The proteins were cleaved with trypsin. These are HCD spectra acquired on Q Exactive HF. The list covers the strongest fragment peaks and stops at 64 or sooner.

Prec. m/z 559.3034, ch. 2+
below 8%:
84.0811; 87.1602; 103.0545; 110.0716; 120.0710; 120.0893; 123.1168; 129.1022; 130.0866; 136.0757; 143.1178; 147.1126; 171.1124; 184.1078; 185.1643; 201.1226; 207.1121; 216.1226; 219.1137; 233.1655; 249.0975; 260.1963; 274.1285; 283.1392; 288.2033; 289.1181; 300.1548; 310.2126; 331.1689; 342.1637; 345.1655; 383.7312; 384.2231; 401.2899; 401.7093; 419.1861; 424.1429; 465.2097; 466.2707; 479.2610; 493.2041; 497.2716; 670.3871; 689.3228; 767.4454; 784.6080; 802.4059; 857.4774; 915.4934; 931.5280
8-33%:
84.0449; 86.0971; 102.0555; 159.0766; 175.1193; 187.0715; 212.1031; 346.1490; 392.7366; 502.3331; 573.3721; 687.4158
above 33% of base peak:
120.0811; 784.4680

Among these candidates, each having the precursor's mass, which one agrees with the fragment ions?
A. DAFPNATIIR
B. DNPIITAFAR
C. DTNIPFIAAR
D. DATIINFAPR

Answer: A
Compare the matched b and y ions: 11 for A, 1 for B, 1 for C and 4 for D.

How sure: 0.99
Interpreted peaks: 86.0971 -> imm. L/I | 120.0811 -> imm. F | 159.0766 -> a2 | 175.1193 -> y1 | 184.1078 -> PN-CO internal | 187.0715 -> b2 | 212.1031 -> PN internal | 219.1137 -> AF internal | 283.1392 -> PNA internal | 288.2033 -> y2 | 383.7312 -> y7-H2O^2 | 384.2231 -> y7-NH3^2 | 392.7366 -> y7^2 | 401.2899 -> y3 | 466.2707 -> y8^2 | 497.2716 -> PNATI internal | 502.3331 -> y4 | 573.3721 -> y5 | 670.3871 -> y6-NH3 | 687.4158 -> y6 | 767.4454 -> y7-NH3 | 784.4680 -> y7 | 931.5280 -> y8